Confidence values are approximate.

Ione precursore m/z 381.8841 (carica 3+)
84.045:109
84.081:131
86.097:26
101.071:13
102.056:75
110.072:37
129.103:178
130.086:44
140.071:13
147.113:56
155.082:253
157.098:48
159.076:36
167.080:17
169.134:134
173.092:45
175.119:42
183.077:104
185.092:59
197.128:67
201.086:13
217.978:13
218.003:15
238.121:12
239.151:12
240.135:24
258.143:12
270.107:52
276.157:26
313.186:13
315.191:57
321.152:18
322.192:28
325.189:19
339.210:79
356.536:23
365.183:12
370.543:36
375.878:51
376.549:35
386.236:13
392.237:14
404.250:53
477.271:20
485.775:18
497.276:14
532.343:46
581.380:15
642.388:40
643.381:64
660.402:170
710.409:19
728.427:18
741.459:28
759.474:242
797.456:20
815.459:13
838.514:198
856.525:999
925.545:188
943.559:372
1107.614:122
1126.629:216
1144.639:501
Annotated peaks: 147.113 (y1), 276.157 (y2), 404.250 (y3), 532.343 (y4), 660.402 (y5), 759.474 (y6), 856.525 (y7), 943.559 (y8), 315.191 (y8^3), 201.086 (b2), 129.103 (y1-18), 130.086 (y1-17), 258.143 (y2-18), 386.236 (y3-18), 642.388 (y5-18), 643.381 (y5-17), 322.192 (y5-17^2), 741.459 (y6-18), 838.514 (y7-18), 925.545 (y8-18), 183.077 (b2-18), 270.107 (b3-18), 102.056 (a1), 173.092 (a2), 375.878 (prec-18^3), 157.098 (int SP-28), 159.076 (int AS), 167.080 (int SP-18), 169.134 (int PV-28), 185.092 (int SP), 197.128 (int PV), 325.189 (int PVQ), 581.380 (int PVQKK), 84.045 (immonium E-18), 84.081 (immonium K-17), 101.071 (immonium Q)
Match: EASPVQKKEK (99%)
Formula: C49H86N14O17 | Error: +0.8 ppm | Explained intensity: 70% | From protein: MAP7 domain-containing protein 1 (MAP7D1, Q3KQU3) | Protein positions: 408-417

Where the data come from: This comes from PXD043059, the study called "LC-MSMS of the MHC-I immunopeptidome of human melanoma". Sample origin: Homo sapiens. Experimental condition: extract: MHC class I immunoprecipitated peptides. Digestion enzyme: none used. Instrument for these spectra: orbitrap.